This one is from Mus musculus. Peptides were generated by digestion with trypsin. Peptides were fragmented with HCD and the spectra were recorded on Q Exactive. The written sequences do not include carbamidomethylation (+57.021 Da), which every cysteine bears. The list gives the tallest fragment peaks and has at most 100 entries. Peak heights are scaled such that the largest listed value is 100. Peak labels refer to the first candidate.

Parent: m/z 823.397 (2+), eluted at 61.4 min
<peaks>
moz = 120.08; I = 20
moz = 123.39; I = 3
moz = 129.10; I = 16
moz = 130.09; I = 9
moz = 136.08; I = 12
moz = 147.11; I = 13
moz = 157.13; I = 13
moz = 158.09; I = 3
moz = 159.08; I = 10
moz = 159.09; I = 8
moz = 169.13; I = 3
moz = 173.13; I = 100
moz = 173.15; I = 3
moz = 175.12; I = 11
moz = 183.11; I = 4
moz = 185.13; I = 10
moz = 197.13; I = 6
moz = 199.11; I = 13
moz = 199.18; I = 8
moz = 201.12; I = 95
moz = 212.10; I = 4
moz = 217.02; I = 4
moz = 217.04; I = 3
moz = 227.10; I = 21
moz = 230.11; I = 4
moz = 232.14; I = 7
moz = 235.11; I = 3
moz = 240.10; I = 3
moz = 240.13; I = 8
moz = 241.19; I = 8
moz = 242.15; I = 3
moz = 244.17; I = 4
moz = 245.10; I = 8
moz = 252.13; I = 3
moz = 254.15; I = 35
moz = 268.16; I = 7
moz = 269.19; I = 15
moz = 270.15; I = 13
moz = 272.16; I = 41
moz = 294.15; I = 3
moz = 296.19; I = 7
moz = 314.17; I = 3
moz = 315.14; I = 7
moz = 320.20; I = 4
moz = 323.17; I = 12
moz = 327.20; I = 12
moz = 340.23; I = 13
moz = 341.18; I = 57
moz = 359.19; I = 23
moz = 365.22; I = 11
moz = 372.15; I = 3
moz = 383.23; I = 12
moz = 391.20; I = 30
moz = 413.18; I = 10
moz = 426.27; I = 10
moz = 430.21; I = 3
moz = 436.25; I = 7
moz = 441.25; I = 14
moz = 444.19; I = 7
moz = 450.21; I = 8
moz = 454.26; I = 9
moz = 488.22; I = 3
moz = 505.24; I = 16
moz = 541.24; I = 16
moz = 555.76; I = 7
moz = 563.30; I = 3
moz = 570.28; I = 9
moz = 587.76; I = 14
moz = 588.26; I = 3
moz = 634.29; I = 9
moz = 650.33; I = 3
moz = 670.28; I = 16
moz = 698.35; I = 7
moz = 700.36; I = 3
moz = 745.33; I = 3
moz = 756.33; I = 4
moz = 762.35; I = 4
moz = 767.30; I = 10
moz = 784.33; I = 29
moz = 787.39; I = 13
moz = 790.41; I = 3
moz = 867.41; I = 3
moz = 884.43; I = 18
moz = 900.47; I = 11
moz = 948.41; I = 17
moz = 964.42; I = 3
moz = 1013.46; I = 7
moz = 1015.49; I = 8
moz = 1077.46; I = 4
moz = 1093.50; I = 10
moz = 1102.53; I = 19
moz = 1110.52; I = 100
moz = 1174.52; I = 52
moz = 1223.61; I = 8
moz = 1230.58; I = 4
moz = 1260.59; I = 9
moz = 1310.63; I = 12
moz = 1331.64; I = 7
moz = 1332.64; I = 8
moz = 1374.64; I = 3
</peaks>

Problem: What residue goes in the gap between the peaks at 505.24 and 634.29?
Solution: The residue matching the gap of 129.05 is glutamate (E), residue mass 129.04.

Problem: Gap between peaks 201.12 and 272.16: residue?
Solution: Taking the difference yields 71.04, in agreement with alanine (A), residue mass 71.04.

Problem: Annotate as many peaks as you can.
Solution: 147.11 = y1 +K, 294.15 = y2 +M(+15.99), 391.20 = y3 +P, 505.24 = y4 +N, 634.29 = y5 +E, 762.35 = y6 +Q, 1174.52 = y9 +PEW, 587.76 = y9 2+, 1374.64 = y11 +SL, 201.12 = b2 +SL, 272.16 = b3 +A, 359.19 = b4 +S, 129.10 = y1-H2O, 130.09 = y1-NH3, 327.20 = y3-CH4SO, 441.25 = y4-CH4SO, 488.22 = y4-NH3, 698.35 = y6-CH4SO, 745.33 = y6-NH3, 884.43 = y7-CH4SO, 1013.46 = y8-CH4SO, 1110.52 = y9-CH4SO, 555.76 = y9-CH4SO 2+, 1310.63 = y11-CH4SO, 183.11 = b2-H2O, 254.15 = b3-H2O, 341.18 = b4-H2O, 454.26 = b5-H2O, 173.13 = a2, 244.17 = a3, 157.13 = internal LA-CO, 159.08 = internal AS, 185.13 = internal LA, 199.11 = internal PE-CO, 212.10 = internal NP, 227.10 = internal PE, 245.10 = internal PM(+15.99), 315.14 = internal WQ, 372.15 = internal QEN, 413.18 = internal PEW, 444.19 = internal EWQ, 541.24 = internal PEWQ, 670.28 = internal PEWQE, 784.33 = internal PEWQEN, 159.09 = immonium W

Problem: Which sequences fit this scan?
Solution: SLASLPEWQENPM(+15.99)K (confidence 99%)

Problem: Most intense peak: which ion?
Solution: mz=173.13; ion=a2; description=the first 2 residues (SL), charge 1+, minus CO

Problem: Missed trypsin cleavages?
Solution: No missed sites.

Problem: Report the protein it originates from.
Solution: TRPM8 channel-associated factor 3 (Tcaf3, Q6QR59), residues 890 to 903.

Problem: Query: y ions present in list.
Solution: y1, y2, y3, y4, y5, y6, y9 and y11.